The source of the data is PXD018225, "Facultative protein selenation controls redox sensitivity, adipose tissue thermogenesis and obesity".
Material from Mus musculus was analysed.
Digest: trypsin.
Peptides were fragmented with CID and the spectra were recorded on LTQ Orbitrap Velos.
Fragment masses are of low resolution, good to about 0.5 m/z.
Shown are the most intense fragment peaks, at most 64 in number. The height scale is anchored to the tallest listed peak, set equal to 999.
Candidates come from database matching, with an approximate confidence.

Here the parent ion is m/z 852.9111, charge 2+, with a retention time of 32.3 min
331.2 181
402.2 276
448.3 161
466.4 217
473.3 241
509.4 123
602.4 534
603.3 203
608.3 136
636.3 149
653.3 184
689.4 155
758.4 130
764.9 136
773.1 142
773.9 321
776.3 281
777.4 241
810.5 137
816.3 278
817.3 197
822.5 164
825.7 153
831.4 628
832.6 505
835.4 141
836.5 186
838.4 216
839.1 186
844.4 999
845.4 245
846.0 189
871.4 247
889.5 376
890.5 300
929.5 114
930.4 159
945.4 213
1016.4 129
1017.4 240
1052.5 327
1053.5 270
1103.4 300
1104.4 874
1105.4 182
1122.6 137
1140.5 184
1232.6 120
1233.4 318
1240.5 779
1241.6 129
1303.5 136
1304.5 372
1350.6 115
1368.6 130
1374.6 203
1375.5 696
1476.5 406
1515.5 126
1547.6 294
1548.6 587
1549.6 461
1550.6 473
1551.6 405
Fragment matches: 653.3 = y4; 816.3 = y5 +Y; 929.5 = y6 +L; 1016.4 = y7 +S; 1103.4 = y8 +S; 1232.6 = y9 +E; 1303.5 = y10 +A; 1374.6 = y11 +A; 331.2 = b1 +[TMT6plex]-T; 402.2 = b2 +A; 473.3 = b3 +A; 602.4 = b4 +E; 689.4 = b5 +S; 776.3 = b6 +S; 889.5 = b7 +L; 1052.5 = b8 +Y; 758.4 = b6-H2O; 871.4 = b7-H2O; 603.3 = b4 13C; 1053.5 = b8 13C
Peptide: [TMT6plex]-TAAESSLYSC[Nethylmaleimide]YR
Confidence: 0.99
PTMs: a TMT 6/10/11-plex tag on the N-terminus and N-ethylmaleimide on C10 | Monoisotopic mass: 1703.8028 Da | Error: +2.9 ppm | Share of listed intensity explained: 26% | Backbone bonds with an ion: 8 of 11 | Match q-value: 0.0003 | From protein: Ganglioside-induced differentiation-associated protein 2 (Gdap2, Q9DBL2) | Protein's organism: Mus musculus | Stretches of unproven order: S9-R12